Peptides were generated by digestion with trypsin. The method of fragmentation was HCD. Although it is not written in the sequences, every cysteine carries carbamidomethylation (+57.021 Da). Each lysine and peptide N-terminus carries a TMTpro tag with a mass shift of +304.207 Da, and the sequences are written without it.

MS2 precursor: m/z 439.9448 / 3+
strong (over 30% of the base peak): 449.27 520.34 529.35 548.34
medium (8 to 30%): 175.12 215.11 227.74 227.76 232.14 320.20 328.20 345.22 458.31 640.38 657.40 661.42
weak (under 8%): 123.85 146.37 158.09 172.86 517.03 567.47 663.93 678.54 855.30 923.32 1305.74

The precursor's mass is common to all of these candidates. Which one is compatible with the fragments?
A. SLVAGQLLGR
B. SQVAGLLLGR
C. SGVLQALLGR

C, sequence SGVLQALLGR.

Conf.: secure, 99%
Annotation: 548.34 -> b3, 449.27 -> b2, 529.35 -> y5, 520.34 -> a3, 657.40 -> y6, 661.42 -> b4, 458.31 -> y4, 345.22 -> y3, 640.38 -> y6-NH3, 215.11 -> y2-NH3, 175.12 -> y1, 232.14 -> y2, 328.20 -> y3-NH3, 158.09 -> y1-NH3